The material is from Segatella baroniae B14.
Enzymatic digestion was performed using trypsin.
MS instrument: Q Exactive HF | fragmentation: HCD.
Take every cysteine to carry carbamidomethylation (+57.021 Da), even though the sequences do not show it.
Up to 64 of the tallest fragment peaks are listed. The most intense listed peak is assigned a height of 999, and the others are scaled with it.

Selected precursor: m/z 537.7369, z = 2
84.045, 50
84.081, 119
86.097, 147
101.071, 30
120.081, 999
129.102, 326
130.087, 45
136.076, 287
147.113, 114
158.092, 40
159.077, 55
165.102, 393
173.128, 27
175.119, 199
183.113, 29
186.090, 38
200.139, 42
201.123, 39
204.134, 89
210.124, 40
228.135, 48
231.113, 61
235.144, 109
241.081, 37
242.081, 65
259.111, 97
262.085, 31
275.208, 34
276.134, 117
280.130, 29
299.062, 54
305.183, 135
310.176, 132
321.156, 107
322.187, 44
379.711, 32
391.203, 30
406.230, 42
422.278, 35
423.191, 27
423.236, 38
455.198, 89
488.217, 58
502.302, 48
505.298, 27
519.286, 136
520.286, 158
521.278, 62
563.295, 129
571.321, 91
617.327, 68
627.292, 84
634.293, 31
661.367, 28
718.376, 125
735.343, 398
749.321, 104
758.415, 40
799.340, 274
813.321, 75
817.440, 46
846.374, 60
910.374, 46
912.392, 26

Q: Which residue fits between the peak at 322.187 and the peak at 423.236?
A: For a gap of 101.049, the match is threonine (T), with residue mass 101.048.

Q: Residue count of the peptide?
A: Length: 9 residues.

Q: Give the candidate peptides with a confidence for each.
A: FQGDGM[Oxidation]TFR
Assignment confidence: firm

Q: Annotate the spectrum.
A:
120.081 immonium F
735.343 y_7-CH4SO
799.340 y_7
175.119 y_1
563.295 y_5-CH4SO
276.134 b_2
455.198 y_8-H2O++
627.292 y_5
84.045 immonium Q-NH3
910.374 y_8-NH3
322.187 y_2
158.092 y_1-NH3
423.236 y_3
101.071 immonium Q

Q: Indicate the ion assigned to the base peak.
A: For m/z 120.081, the assignment is immonium F: the immonium ion of phenylalanine.